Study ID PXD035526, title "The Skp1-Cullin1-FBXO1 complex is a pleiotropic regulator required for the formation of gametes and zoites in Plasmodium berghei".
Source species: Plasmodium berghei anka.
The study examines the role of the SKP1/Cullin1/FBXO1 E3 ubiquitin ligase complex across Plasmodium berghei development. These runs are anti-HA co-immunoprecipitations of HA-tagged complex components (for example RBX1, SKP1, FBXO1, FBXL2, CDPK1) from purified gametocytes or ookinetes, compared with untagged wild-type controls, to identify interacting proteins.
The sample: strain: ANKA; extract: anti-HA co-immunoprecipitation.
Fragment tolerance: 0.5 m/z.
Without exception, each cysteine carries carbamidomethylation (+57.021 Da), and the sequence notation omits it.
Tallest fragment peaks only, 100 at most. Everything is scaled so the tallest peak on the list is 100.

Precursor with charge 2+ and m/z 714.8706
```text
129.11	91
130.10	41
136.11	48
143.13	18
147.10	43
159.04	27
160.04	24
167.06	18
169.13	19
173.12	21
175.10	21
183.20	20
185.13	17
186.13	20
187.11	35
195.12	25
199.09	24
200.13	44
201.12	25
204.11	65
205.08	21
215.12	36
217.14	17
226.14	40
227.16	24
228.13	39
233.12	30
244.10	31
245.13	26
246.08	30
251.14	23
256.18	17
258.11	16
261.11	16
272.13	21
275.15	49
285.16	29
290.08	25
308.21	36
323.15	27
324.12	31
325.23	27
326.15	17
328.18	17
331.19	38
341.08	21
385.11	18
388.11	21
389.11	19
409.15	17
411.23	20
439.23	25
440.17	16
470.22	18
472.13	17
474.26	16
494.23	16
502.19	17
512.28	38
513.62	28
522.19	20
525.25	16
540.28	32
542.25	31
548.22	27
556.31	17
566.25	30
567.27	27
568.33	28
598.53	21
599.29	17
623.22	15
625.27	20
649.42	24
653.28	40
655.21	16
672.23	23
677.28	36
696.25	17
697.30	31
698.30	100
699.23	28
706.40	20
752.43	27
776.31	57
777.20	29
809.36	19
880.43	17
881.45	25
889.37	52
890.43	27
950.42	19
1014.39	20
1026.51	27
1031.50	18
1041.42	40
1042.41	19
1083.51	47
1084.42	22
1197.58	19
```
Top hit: MTIGHLVECLAGK (almost certain)
Formula: C61H105N17O18S2
Theoretical neutral mass: 1427.7265 Da
Mass error: +0.1 ppm
Share of listed intensity explained: 35%
Backbone bonds with an ion: 12 of 12
Observed mass: 1427.727 Da
Interpreted peaks: [(147.10, "y1"), (204.11, "y2"), (275.15, "y3"), (388.11, "y4"), (548.22, "y5"), (677.28, "y6"), (776.31, "y7"), (889.37, "y8"), (1026.51, "y9"), (1083.51, "y10"), (542.25, "y10^2"), (649.42, "y12^2"), (233.12, "b2"), (540.28, "b5"), (653.28, "b6"), (752.43, "b7"), (881.45, "b8"), (1041.42, "b9"), (129.11, "y1-H2O"), (258.11, "y3-NH3"), (215.12, "b2-H2O"), (328.18, "b3-H2O"), (385.11, "b4-H2O"), (522.19, "b5-H2O"), (777.20, "y7 M+1"), (890.43, "y8 M+1"), (1042.41, "b9 M+1"), (1084.42, "y10 M+1")]